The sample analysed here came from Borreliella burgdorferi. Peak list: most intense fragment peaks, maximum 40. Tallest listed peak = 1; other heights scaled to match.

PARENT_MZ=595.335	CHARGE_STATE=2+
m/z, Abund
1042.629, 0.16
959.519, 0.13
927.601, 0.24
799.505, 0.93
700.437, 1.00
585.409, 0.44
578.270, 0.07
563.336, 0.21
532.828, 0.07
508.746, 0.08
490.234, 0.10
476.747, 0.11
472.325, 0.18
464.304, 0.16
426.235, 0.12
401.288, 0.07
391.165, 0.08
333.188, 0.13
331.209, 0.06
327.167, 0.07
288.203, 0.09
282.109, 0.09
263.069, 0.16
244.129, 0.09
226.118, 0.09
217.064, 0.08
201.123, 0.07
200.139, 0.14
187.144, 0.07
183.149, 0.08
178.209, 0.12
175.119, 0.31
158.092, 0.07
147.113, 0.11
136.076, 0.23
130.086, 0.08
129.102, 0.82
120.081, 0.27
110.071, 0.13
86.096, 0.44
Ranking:
1. M(+15.99)DKVDLAILR | secure
PTMs: oxidation on M1
Molecular formula: C51H92N14O16S
Monoisotopic mass: 1188.6536 Da
Matched intensity: 62%
Ions assigned: 175.119 [y1+]; 288.203 [y2+]; 401.288 [y3+]; 472.325 [y4+]; 585.409 [y5+]; 700.437 [y6+]; 799.505 [y7+]; 927.601 [y8+]; 464.304 [y8++]; 1042.629 [y9+]; 263.069 [b2+]; 391.165 [b3+]; 490.234 [b4+]; 158.092 [y1-NH3+]; 327.167 [b3-CH4SO+]; 426.235 [b4-CH4SO+]; 563.336 [parent-CH4SO++]; 244.129 [int. DK]; 86.096 [imm L/I]